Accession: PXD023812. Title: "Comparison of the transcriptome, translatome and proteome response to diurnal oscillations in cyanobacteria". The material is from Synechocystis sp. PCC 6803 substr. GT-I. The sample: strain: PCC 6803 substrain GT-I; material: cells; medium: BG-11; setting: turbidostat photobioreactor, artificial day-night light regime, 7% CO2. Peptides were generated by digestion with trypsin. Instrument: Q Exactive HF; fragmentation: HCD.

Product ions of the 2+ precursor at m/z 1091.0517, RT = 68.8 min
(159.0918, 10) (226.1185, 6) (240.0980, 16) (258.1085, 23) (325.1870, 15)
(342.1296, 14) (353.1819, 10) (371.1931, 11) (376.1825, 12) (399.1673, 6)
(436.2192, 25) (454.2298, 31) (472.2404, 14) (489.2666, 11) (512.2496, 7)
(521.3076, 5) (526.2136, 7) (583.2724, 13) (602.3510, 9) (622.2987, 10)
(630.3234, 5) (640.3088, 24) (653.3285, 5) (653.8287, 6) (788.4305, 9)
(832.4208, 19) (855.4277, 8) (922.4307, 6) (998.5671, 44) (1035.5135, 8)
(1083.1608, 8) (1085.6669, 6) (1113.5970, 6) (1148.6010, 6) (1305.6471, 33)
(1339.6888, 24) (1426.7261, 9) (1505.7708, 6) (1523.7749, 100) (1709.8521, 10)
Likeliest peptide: EQLTWPSPEDPLWIIGGDK, probability 0.99
Backbone bonds with an ion: 12 of 18 | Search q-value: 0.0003 | Protein match: Sll0148 protein (sll0148, P74453) | Precursor neutral mass: 2180.089 Da | Residues whose order the peaks leave open: E1-Q2, P8-E9, P11-L12, G16-K19
Assignments:
- 159.0918: imm. W
- 240.0980: b2-H2O
- 258.1085: b2
- 342.1296: int(PED)
- 353.1819: b3-H2O
- 371.1931: b3
- 376.1825: y4
- 454.2298: b4-H2O
- 472.2404: b4
- 489.2666: y5
- 512.2496: int(DPLW)
- 526.2136: int(PSPED)
- 602.3510: y6
- 640.3088: b5-H2O
- 788.4305: y7
- 855.4277: y15²⁺
- 922.4307: b8-NH3
- 998.5671: y9
- 1113.5970: y10
- 1339.6888: y12
- 1426.7261: y13
- 1505.7708: y14-H2O
- 1523.7749: y14
- 1709.8521: y15